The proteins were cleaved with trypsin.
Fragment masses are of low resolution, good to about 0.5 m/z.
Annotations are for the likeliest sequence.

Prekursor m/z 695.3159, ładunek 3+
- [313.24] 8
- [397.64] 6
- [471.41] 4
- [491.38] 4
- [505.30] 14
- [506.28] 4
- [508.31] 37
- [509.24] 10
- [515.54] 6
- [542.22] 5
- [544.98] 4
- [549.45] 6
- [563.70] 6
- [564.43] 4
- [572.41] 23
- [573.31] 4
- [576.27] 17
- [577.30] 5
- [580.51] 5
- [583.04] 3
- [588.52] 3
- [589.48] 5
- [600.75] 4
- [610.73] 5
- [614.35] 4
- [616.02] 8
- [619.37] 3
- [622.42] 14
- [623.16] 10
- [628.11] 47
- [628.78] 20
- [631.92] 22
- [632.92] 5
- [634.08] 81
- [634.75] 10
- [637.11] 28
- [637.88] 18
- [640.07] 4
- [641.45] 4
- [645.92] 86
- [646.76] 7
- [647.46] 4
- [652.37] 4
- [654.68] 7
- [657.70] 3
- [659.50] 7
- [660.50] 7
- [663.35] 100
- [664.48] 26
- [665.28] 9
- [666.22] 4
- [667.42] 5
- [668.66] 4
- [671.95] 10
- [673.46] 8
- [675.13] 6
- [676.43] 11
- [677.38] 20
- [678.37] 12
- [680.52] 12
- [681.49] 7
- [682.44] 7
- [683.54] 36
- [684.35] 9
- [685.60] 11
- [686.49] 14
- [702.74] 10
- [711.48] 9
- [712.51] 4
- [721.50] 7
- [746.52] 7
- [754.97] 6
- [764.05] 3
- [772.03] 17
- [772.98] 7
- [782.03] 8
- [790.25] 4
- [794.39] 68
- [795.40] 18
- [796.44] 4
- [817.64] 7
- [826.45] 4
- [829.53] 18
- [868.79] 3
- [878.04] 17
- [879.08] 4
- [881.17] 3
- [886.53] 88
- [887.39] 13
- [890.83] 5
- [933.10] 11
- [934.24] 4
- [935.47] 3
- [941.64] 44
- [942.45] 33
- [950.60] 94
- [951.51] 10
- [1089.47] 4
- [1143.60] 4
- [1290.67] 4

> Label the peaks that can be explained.
505.30 y5 | 576.27 y6 +A | 663.35 y7 +S | 794.39 y8 +M | 471.41 y9^2 +F | 721.50 y13^2 | 772.03 y14^2 +T | 829.53 y15^2 +D | 886.53 y16^2 +N | 950.60 y17^2 +Q | 634.08 y17^3 | 671.95 y18^3 +I | 313.24 b3 +AIQ | 542.22 b5 +ND | 1143.60 b10 | 572.41 b10^2 | 1290.67 b11 +F | 645.92 b11^2 | 711.48 b12^2 +M | 754.97 b13^2 +S | 941.64 y9 or y17-H2O^2 | 577.30 y6 iso1 | 664.48 y7 iso1 | 795.40 y8 iso1

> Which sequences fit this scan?
AIQNDTDRDNFMSAAESAK (confident)

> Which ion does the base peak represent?
Assignment for m/z 663.35: y7, i.e. the last 7 residues (SAAESAK), charge 1+.

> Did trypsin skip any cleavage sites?
1 (after R8).

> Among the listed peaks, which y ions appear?
y5, y6, y7, y8, y9, y13, y14, y15, y16, y17 and y18.

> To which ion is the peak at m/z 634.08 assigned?
m/z 634.08 is labelled y17^3, which refers to the last 17 residues (QNDTDRDNFMSAAESAK), charge 3+.